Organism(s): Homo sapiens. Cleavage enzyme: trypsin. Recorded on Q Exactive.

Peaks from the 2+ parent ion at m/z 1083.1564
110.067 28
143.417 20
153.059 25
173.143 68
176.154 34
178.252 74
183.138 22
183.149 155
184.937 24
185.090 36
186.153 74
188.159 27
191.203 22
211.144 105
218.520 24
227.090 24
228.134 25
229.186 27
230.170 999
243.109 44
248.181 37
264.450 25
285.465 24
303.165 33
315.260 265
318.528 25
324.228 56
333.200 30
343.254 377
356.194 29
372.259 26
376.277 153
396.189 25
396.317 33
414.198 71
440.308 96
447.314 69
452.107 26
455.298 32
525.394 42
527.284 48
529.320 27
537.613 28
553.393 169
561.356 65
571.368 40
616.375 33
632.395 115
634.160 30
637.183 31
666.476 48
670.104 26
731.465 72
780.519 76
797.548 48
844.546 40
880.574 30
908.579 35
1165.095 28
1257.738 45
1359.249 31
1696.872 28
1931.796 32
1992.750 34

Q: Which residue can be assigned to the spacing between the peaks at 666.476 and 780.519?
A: A residue mass of 114.043, that of asparagine (N), matches the observed gap of 114.043.

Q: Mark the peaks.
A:
whole tag 230.170
a1+ 315.260
internal PIL 324.228
b1+ 343.254
internal LNQ 356.194
y1+ 376.277
internal QPST 414.198
b2+ 440.308
y2+ 447.314
a3+ 525.394
internal PSTQI 527.284
b3+ 553.393
y3+ 561.356
y4+ 632.395
b4+ 666.476
y5+ 731.465
b5+ 780.519
y6+ 844.546
b6+ 908.579
y10+ 1257.738

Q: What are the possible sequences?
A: [TMT6plex]-LPILNQPSTQIVANAK[TMT6plex] (prob. 99%)

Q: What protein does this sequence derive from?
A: Perilipin-2 (PLIN2, Q99541), residues 94 to 109.

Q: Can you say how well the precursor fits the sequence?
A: The computed m/z is 1083.1565; the error is therefore -0.1 ppm.

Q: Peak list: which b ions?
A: b1, b2, b3, b4, b5 and b6.

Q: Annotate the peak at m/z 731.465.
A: Peak at m/z 731.465, assigned y5+: the last 5 residues (VANAK), charge 1+.